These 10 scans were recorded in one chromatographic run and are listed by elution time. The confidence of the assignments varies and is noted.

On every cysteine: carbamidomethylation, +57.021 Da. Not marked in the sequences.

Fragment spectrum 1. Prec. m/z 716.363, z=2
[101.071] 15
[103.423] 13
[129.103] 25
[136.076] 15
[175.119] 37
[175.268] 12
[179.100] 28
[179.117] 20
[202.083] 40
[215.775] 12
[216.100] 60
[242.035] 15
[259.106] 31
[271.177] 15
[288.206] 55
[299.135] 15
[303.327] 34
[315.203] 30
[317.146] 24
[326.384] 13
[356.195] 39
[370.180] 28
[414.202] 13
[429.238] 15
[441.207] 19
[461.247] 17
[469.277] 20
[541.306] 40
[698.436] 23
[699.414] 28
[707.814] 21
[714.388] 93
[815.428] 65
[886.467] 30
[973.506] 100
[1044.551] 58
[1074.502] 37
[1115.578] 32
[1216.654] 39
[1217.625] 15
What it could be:
#1 SQTAASATPGVAQSR 99%
Share of listed intensity explained: 49% | Backbone bonds with an ion: 9 of 14 | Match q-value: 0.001 | Measured neutral mass: 1430.711 Da
Fragment ions:
mz,ion
101.071,imm(Q)
175.119,y_1
216.100,b_2
299.135,b_3-18
317.146,b_3
356.195,internal GVAQ
441.207,b_5-18
461.247,y_4
714.388,y_7
815.428,y_8
886.467,y_9
973.506,y_10
1044.551,y_11
1115.578,y_12

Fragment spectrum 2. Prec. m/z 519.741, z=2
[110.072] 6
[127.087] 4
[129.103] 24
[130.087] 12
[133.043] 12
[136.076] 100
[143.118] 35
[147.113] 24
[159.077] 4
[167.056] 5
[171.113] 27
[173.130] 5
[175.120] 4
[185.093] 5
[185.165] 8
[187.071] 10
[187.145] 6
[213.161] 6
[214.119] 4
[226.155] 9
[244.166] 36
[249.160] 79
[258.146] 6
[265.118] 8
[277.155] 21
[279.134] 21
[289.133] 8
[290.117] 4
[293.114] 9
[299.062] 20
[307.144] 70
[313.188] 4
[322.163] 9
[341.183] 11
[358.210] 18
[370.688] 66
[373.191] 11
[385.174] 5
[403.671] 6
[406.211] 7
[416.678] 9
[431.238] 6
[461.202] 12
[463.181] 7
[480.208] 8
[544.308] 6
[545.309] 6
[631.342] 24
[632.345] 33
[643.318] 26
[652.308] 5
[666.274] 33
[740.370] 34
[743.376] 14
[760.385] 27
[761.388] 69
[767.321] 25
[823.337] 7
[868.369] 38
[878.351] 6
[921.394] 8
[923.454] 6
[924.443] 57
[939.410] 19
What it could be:
#1 VATTGEW[Dioxidation]DK 90%
Share of listed intensity explained: 25% | Backbone bonds with an ion: 6 of 8 | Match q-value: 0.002 | Measured neutral mass: 1037.467 Da
Fragment ions:
mz,ion
129.103,y_1-18
130.087,y_1-17
143.118,a_2
147.113,y_1
171.113,b_2
244.166,a_3
461.202,y_8-18^2
463.181,y_3-17
480.208,y_3
666.274,y_5
767.321,y_6
868.369,y_7
921.394,y_8-18
939.410,y_8

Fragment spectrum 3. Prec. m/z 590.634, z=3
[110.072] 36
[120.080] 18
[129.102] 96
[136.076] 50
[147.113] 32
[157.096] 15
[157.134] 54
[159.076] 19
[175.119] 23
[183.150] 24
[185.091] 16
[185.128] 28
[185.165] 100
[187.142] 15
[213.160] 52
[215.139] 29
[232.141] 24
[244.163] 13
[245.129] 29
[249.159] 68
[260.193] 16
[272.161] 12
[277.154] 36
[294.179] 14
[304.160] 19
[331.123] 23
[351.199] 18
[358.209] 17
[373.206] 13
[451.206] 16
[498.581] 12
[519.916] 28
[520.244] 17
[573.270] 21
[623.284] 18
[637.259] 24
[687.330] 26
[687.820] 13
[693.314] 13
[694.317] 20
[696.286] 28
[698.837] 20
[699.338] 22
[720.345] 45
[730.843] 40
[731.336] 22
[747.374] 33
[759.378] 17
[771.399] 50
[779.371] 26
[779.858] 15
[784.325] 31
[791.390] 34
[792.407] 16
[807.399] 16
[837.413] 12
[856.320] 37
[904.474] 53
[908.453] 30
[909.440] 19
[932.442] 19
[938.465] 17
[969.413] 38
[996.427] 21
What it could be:
#1 IVPSGASTGVHEALEM[Oxidation]R 65%
Measured neutral mass: 1768.880 Da
Fragment ions:
mz,ion
110.072,imm(H)
175.119,y_1
185.165,a_2
213.160,b_2
519.916,y_15^3
687.330,y_13^2
730.843,y_14^2
747.374,y_15-64^2
779.371,y_15^2

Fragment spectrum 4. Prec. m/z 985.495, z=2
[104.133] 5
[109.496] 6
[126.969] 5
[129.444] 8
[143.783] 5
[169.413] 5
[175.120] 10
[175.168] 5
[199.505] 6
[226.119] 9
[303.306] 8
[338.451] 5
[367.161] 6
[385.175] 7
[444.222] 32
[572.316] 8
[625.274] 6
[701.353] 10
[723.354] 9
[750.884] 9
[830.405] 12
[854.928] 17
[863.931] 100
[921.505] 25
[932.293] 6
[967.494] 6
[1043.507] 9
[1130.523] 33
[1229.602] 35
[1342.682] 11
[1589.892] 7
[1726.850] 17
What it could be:
#1 GSVPEGTIVSNVEEKPGDR 99%
Share of listed intensity explained: 72% | Backbone bonds with an ion: 11 of 18 | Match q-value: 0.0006 | Measured neutral mass: 1968.975 Da
Fragment ions:
mz,ion
175.120,y_1
226.119,b_3-18
444.222,y_4
572.316,y_5
701.353,y_6
723.354,b_8-18
750.884,y_14^2
830.405,y_7
854.928,y_16-18^2
863.931,y_16^2
1043.507,y_9
1130.523,y_10
1229.602,y_11
1342.682,y_12
1726.850,y_16

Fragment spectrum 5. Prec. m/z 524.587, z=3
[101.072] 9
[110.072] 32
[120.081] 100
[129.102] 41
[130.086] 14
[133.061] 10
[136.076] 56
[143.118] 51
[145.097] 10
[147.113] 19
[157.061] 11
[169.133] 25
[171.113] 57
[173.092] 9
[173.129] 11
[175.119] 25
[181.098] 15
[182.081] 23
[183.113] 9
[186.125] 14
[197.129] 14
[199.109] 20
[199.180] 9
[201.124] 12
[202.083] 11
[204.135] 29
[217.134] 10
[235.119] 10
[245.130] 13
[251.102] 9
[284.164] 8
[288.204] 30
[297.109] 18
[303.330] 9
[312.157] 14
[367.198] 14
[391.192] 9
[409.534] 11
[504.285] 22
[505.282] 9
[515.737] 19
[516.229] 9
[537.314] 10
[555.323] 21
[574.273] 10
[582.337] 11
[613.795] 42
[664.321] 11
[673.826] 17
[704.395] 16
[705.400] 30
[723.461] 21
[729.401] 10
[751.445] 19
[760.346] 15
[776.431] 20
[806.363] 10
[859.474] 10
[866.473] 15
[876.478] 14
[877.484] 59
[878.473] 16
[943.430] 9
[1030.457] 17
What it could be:
#1 FPTPVSHND[Dehydrated]DLYGK 45%
#2 FPTPVSHNDD[Dehydrated]LYGK 45%
The doubt is over which residue is modified.
Measured neutral mass: 1570.739 Da
Fragment ions for the leading candidate:
mz,ion
110.072,imm(H)
120.081,imm(F)
129.102,y_1-18
130.086,y_1-17
136.076,imm(Y)
147.113,y_1
186.125,y_2-18
204.135,y_2
217.134,a_2
245.130,b_2
367.198,y_3
409.534,y_11^3
515.737,y_9^2
613.795,y_11^2
664.321,y_12^2
806.363,y_7
943.430,y_8
1030.457,y_9

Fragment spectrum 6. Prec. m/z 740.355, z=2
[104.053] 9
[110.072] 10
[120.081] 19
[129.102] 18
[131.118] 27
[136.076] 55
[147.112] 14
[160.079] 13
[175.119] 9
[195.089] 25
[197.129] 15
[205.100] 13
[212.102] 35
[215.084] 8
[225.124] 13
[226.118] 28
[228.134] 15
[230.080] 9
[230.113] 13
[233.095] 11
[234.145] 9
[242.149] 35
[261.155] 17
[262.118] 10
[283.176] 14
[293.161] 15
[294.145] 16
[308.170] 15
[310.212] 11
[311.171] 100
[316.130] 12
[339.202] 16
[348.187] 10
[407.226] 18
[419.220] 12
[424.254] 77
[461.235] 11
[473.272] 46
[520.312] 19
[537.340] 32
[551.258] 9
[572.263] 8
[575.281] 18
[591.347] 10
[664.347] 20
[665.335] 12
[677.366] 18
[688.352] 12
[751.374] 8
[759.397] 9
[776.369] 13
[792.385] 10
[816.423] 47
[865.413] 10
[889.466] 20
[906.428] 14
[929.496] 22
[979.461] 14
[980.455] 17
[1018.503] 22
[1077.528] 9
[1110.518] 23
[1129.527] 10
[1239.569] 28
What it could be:
#1 MTTQELDELANSK 90%
Share of listed intensity explained: 15% | Backbone bonds with an ion: 8 of 12 | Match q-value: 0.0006 | Measured neutral mass: 1478.695 Da
Fragment ions:
mz,ion
104.053,imm(M)
129.102,y_1-18
147.112,y_1
205.100,a_2
215.084,b_2-18
233.095,b_2
234.145,y_2
316.130,b_3-18
348.187,y_3
419.220,y_4
776.369,y_7
889.466,y_8
1018.503,y_9
1129.527,y_10-17

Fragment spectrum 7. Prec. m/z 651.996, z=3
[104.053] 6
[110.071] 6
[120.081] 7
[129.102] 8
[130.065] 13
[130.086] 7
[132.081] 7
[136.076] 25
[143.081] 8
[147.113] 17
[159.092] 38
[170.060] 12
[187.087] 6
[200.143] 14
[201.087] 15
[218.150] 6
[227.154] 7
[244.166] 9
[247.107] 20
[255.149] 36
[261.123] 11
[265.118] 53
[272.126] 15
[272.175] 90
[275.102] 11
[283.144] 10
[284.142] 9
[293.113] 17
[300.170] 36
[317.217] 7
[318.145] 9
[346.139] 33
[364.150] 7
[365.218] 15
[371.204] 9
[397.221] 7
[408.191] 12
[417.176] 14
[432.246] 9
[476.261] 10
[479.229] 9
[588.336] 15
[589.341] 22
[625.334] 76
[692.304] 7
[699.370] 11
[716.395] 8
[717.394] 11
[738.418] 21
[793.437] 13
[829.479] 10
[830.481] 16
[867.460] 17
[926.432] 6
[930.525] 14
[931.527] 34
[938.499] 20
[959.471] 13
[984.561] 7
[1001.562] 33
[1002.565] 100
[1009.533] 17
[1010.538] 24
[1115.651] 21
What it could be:
#1 ANSGHPGAPLGMAPAAHVLW 55%
Measured neutral mass: 1952.966 Da
Fragment ions:
mz,ion
104.053,imm(M)
110.071,imm(H)
159.092,imm(W)
187.087,y_1-18
300.170,y_2-18
397.221,y_7^2
692.304,b_8
793.437,y_7
959.471,b_11

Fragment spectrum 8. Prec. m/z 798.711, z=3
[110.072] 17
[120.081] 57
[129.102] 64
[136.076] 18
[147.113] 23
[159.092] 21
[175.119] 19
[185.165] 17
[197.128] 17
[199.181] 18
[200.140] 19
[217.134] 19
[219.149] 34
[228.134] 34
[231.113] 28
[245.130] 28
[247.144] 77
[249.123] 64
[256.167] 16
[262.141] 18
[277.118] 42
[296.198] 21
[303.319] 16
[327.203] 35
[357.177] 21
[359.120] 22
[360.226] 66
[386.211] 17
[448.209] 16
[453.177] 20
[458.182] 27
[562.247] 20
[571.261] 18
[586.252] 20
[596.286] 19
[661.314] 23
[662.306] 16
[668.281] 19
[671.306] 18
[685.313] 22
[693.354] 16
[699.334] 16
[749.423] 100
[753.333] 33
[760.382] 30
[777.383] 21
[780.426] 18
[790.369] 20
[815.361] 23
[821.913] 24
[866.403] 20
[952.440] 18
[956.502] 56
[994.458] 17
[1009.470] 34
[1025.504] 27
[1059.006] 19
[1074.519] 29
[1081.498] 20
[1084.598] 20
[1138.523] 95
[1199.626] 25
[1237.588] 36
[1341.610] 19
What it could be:
#1 EFVNNM[Oxidation]WAWDKPVVVNGEDK selected as M+1 98%
Share of listed intensity explained: 34% | Backbone bonds with an ion: 14 of 19 | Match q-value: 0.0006 | Measured neutral mass: 2393.111 Da (M+1 peak)
Fragment ions:
mz,ion
120.081,imm(F)
129.102,y_1-18
147.113,y_1
159.092,imm(W)
249.123,a_2
262.141,y_2
277.118,b_2
296.198,internal PVV
448.209,y_4
562.247,y_5
661.314,y_6
693.354,y_12^2
760.382,y_7
821.913,y_14^2
952.440,y_16^2
956.502,y_9
1009.470,y_17^2
1059.006,y_18^2
1084.598,y_10
1199.626,y_11

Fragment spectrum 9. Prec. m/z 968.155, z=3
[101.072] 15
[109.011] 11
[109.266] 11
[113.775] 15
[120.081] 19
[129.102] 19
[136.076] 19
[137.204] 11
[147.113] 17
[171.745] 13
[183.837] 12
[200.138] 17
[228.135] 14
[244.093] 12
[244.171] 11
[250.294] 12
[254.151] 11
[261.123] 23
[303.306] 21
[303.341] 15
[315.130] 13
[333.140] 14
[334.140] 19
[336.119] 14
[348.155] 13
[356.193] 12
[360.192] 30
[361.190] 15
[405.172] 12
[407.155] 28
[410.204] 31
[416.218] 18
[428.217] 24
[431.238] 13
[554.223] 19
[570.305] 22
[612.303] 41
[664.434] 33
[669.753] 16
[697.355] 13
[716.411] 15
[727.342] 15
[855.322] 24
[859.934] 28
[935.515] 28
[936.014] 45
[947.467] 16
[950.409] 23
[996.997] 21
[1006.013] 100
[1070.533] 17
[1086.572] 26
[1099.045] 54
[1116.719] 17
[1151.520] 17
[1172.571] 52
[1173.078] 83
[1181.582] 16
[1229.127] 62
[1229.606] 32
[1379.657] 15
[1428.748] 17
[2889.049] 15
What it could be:
#1 STGSILFGEPATNAQHSFFQLVHQGTK 90%
Share of listed intensity explained: 41% | Backbone bonds with an ion: 9 of 26 | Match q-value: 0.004 | Measured neutral mass: 2901.443 Da
Fragment ions:
mz,ion
101.072,imm(Q)
120.081,imm(F)
129.102,y_1-18
147.113,y_1
315.130,b_4-18
333.140,b_4
334.140,internal FGE
416.218,y_4-17
428.217,b_5-18
570.305,y_5
996.997,y_18-18^2
1006.013,y_18^2
1070.533,y_19^2
1099.045,y_20^2
1172.571,y_21^2
1173.078,y_21^2 isotope
1229.127,y_22^2
1428.748,y_12

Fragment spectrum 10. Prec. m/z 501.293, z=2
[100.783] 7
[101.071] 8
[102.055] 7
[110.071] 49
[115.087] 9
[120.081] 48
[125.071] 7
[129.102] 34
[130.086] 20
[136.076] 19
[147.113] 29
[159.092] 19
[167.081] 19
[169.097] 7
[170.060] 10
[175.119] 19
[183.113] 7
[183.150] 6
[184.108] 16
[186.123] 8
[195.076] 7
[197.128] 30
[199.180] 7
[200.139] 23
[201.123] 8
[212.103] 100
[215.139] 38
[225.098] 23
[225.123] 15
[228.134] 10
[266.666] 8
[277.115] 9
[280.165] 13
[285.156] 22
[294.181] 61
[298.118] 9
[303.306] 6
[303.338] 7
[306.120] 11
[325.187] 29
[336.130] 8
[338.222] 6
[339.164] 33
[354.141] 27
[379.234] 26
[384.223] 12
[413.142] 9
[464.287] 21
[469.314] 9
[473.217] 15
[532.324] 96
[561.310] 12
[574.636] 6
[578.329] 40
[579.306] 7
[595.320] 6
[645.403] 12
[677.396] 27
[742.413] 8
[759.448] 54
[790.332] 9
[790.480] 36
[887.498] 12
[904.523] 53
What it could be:
#1 PNLVNGIFK 99%
Share of listed intensity explained: 43% | Backbone bonds with an ion: 8 of 8 | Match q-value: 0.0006 | Measured neutral mass: 1000.571 Da
Fragment ions:
mz,ion
120.081,imm(F)
129.102,y_1-18
130.086,y_1-17
147.113,y_1
184.108,a_2
195.076,b_2-17
212.103,b_2
285.156,internal NGI
294.181,y_2
325.187,b_3
384.223,internal LVNG
464.287,y_4
578.329,y_5
595.320,b_6
677.396,y_6
790.480,y_7
887.498,y_8-17
904.523,y_8

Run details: Enzymatic digestion was performed using trypsin. Fragmentation | HCD.